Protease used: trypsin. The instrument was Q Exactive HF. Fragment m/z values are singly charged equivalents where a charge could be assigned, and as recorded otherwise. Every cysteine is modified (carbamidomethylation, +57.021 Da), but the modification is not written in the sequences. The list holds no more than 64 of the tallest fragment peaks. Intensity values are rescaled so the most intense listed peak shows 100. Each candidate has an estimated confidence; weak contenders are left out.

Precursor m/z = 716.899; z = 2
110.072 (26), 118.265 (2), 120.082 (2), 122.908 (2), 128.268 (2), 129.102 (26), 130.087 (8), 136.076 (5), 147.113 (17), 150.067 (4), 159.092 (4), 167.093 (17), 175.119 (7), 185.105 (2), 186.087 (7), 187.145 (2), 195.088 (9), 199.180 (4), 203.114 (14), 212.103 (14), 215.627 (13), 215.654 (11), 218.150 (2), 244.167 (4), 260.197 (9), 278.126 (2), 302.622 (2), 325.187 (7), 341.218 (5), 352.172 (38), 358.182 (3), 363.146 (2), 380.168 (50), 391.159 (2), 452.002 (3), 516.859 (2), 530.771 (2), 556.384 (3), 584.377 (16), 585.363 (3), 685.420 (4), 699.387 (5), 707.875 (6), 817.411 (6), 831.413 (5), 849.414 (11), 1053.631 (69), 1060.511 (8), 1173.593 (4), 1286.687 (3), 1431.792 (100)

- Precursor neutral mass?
  Neutral mass = 2 × (m/z − 1.00728) = 1431.783 Da.

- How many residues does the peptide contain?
  Its length is 14 residues.

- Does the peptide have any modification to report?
  No, none.

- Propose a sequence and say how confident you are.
  GQGHPTGLTPNLLK
Conf.: 99%

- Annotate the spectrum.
  * 147.113 = y1
* 260.197 = y2
* 584.377 = y5
* 685.420 = y6
* 1053.631 = y10
* 186.087 = b2
* 380.168 = b4
* 849.414 = b9
* 1060.511 = b11
* 1173.593 = b12
* 1286.687 = b13
* 129.102 = y1-H2O
* 130.087 = y1-NH3
* 831.413 = b9-H2O
* 352.172 = a4
* 167.093 = internal-GH-CO
* 195.088 = internal-GH
* 212.103 = internal-PN
* 325.187 = internal-PNL
* 341.218 = internal-NLL
* 110.072 = immonium H